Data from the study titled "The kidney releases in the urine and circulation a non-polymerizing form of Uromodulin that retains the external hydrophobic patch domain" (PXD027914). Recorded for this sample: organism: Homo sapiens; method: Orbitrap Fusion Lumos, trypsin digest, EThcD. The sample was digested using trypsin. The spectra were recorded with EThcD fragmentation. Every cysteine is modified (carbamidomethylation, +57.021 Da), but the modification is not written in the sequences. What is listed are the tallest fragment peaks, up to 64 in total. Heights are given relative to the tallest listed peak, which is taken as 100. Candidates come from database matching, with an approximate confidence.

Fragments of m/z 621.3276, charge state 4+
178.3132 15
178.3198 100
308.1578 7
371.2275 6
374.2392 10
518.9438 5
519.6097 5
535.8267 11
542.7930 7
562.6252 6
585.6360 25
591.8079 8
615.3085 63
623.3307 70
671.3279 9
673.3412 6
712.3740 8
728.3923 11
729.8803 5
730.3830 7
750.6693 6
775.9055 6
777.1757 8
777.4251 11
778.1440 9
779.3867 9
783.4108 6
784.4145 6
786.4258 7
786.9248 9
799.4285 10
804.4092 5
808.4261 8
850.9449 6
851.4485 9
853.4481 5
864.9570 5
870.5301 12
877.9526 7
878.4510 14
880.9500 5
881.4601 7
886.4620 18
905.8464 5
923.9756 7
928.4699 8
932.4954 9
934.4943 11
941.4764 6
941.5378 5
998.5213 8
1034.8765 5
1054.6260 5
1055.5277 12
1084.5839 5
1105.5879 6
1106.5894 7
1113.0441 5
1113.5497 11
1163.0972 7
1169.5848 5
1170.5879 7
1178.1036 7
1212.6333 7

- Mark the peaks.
  615.3085	y5
308.1578	y5^2+
728.3923	y6
799.4285	y7
928.4699	y8
880.9500	y16^2+
712.3740	z6
783.4108	z7
941.4764	z17^2+
1055.5277	z19^2+
1113.0441	z20^2+
1169.5848	z21^2+
518.9438	b14^3+
877.9526	b16^2+
585.6360	b16^3+
934.4943	b17^2+
623.3307	b17^3+
374.2392	c3
591.8079	c11^2+
673.3412	c12^2+
729.8803	c13^2+
786.4258	c14^2+
850.9449	c15^2+
886.4620	c16^2+
1105.5879	c20^2+
1163.0972	c21^2+
784.4145	z7+1
730.3830	c13^2+ 13C
786.9248	c14^2+ 13C
851.4485	c15^2+ 13C
878.4510	b16^2+ 13C
1113.5497	z20^2+ 13C

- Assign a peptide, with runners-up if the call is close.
  - KLDDLHSADVAYILEALPLDDR 99%

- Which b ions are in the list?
  b14, b16 and b17.

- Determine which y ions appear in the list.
  y5, y6, y7, y8 and y16.